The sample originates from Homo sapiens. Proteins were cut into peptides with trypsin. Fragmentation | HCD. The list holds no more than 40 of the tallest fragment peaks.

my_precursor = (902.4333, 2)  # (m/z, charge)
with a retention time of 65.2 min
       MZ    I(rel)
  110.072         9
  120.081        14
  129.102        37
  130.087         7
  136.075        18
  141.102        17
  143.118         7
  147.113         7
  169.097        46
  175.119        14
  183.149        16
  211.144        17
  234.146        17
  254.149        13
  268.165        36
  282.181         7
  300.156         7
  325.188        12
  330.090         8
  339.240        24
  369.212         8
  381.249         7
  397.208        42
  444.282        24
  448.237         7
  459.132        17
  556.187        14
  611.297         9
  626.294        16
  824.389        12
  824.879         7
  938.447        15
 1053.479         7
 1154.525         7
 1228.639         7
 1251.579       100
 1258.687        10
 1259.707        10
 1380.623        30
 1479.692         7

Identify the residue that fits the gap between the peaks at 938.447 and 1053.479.
Subtraction gives 115.032, which matches the residue mass of aspartate (D) (115.027).

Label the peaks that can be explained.
175.119: y1 | 448.237: y3 | 611.297: y4 | 938.447: y7 | 1053.479: y8 | 1154.525: y9 | 1251.579: y10 | 626.294: y10++ | 1380.623: y11 | 1479.692: y12 | 824.389: y14++ | 254.149: b2 | 325.188: b3 | 129.102: a1 | 141.102: internal PA-CO | 169.097: internal PA | 268.165: internal PAV | 300.156: internal AVE | 397.208: internal PAVE | 136.075: imm Y

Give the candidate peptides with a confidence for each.
(carb)-LPAVEPTDQAQYLC(cam)R (prob. 0.90)

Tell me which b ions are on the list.
b2 and b3.

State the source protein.
Basement membrane-specific heparan sulfate proteoglycan core protein (HSPG2, P98160), residues 1920 to 1934.